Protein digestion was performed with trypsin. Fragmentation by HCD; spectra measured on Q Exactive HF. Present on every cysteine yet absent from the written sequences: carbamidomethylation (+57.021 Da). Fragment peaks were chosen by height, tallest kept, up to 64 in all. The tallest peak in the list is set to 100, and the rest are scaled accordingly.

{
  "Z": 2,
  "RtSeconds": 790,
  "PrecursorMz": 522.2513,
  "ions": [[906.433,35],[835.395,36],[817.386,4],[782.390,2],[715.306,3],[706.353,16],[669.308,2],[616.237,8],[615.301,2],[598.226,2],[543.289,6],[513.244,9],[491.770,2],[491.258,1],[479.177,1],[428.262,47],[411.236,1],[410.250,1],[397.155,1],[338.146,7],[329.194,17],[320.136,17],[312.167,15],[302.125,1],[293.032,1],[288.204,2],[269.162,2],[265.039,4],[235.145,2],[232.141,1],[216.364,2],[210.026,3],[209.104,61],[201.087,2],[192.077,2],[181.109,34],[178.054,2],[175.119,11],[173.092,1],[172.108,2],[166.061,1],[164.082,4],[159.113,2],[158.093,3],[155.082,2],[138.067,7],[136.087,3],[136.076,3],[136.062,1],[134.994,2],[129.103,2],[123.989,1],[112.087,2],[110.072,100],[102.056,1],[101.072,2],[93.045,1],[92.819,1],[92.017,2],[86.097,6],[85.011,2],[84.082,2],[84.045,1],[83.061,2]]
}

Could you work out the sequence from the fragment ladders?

With m/z 522.2513 and charge 2+, the precursor has a neutral mass of 1042.488 Da.

y-ion ladder, read starting at the C-terminus, from H2O plus a proton (19.018):
y1 175.119: +156.101 = R
y2 232.141: +57.022 = G
y3 329.194: +97.053 = P
y4 428.262: +99.068 = V
y5 543.289: +115.027 = D
y6 706.353: +163.064 = Y
y7 835.395: +129.042 = E
y8 906.433: +71.038 = A
Spacing between the final y ion and MH+: 137.06 = H

Here is the b series, read from the N-terminus and starting from a proton (1.007):
b2 209.104: +208.097 = a gap that fits A + H (order open)
b3 338.146: +129.042 = E
b5 616.237: +278.091 = a gap that fits D + Y, or F + M, or M + M(+15.99) (order open)
b6 715.306: +99.069 = V
From the last b ion to the whole peptide (MH+, less water): 310.18 = a gap, not read here

Spectrum assigned to HAEYDVPGR (calc. 1042.483 Da).

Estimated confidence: near certain
Identified fragments: {"y1": 175.119, "y2": 232.141, "y3": 329.194, "y4": 428.262, "y5": 543.289, "y6": 706.353, "y7": 835.395, "y8": 906.433, "b2": 209.104, "b3": 338.146, "b5": 616.237, "b6": 715.306, "y1-NH3": 158.093, "y3-NH3": 312.167, "y4-H2O": 410.250, "y4-NH3": 411.236, "y7-H2O": 817.386, "b3-H2O": 320.136, "b5-H2O": 598.226, "a2": 181.109, "precursor-H2O++": 513.244, "internal PG": 155.082, "internal AE-CO": 173.092, "internal AE": 201.087, "internal AEYD": 479.177, "imm E-H2O": 84.045, "imm E": 102.056, "imm H": 110.072, "imm R-NH3": 112.087, "imm Y": 136.076}